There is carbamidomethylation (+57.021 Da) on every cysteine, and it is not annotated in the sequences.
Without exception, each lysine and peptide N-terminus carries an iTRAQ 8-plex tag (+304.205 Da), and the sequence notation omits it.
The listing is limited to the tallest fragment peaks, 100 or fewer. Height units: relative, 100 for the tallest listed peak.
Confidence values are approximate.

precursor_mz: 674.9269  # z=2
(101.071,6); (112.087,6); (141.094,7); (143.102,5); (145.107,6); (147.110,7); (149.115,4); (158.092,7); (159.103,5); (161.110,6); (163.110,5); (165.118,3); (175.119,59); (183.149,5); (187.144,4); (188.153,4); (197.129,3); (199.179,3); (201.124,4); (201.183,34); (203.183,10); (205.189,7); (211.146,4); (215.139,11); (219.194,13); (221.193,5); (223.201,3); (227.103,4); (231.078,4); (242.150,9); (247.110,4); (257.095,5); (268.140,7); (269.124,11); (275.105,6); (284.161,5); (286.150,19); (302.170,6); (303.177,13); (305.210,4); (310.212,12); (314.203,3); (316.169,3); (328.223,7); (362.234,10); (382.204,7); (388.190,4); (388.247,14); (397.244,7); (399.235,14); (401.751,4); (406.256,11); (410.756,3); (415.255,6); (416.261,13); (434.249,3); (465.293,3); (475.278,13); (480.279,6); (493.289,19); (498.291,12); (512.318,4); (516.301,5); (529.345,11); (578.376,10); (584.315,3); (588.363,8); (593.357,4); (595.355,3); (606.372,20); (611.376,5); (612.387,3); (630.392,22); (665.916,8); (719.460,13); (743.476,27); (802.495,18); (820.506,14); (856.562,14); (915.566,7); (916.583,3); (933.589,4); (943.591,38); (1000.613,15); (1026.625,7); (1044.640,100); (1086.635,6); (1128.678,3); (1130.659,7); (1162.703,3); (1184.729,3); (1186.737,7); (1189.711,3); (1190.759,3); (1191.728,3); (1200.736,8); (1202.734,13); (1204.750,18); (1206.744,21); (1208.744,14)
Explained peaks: 175.119 y1; 303.177 y2; 416.261 y3; 529.345 y4; 630.392 y5; 743.476 y6; 856.562 y7; 943.591 y8; 406.256 b1; 493.289 b2; 606.372 b3; 719.460 b4; 820.506 b5; 933.589 b6; 158.092 y1-NH3; 286.150 y2-NH3; 399.235 y3-NH3; 512.318 y4-NH3; 612.387 y5-H2O; 475.278 b2-H2O; 588.363 b3-H2O; 802.495 b5-H2O; 465.293 a2; 578.376 a3; 665.916 p-H2O²⁺; 310.212 int. ILT-H2O; 328.223 int. ILT; 415.255 int. SILT; 101.071 imm Q; 112.087 imm R-NH3; 305.210 intact tag
Possible peptides:
1) TSILTLLQR (99%)
Elemental formula: C53[13C]7H109N16[15N]O17
Calculated monoisotopic mass: 1347.8393 Da
Error: -0.0 ppm
Bonds covered: 8 of 8
From protein: Gamma-coat protein (PTTT1_LOCUS44945, A0A8J9T4H5)
Location: 534-542
Measured neutral mass: 1347.839 Da
Order not shown by the fragments: none

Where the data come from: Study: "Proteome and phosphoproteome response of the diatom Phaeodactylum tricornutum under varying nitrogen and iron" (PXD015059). The specimen is from Phaeodactylum tricornutum. Conditions of this sample: material: cells. The sample was digested using trypsin. MS/MS acquired on LTQ Orbitrap Velos.